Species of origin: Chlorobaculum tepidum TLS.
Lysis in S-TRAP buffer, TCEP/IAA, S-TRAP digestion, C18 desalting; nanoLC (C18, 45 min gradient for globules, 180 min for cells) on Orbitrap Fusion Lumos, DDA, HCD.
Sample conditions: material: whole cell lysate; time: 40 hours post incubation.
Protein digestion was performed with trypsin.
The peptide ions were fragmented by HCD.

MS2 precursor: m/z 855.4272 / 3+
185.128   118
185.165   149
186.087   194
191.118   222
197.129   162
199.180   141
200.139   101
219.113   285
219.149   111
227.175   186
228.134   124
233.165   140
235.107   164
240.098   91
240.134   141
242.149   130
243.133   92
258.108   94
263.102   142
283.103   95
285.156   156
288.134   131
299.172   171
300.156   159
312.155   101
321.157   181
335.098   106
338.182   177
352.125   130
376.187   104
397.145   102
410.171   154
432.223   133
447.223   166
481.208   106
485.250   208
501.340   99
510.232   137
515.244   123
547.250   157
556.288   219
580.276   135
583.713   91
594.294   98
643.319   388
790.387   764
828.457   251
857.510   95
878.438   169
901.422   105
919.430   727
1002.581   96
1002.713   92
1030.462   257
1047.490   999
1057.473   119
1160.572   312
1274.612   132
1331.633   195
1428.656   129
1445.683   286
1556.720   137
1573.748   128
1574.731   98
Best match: FAIDFVNAIQNGNIQEFSAFYR
Estimated confidence: 99%
PTMs: none
Taxon: Chlorobaculum tepidum
Observed mass: 2563.260 Da
Order not shown by the fragments: F1-A2, I3-D4, V6-A8, Y21-R22
Matched peaks: 185.128 (int AI), 186.087 (int NA), 191.118 (a2), 200.139 (int NI-CO), 219.113 (b2), 228.134 (int NI), 235.107 (int FS), 240.098 (int QE-H2O), 242.149 (int IQ), 258.108 (int QE), 263.102 (int DF), 285.156 (int VNA), 299.172 (int NAI), 300.156 (int AID), 321.157 (y2-NH3), 338.182 (y2), 376.187 (int IDF), 432.223 (int FVNA), 447.223 (b4), 485.250 (y3), 515.244 (y8-H2O 2+), 556.288 (y4), 594.294 (b5), 643.319 (y5), 790.387 (y6), 878.438 (b8), 901.422 (y7-H2O), 919.430 (y7), 1030.462 (y8-NH3), 1047.490 (y8), 1160.572 (y9), 1274.612 (y10), 1331.633 (y11), 1428.656 (y12-NH3), 1445.683 (y12), 1556.720 (y13-NH3), 1573.748 (y13)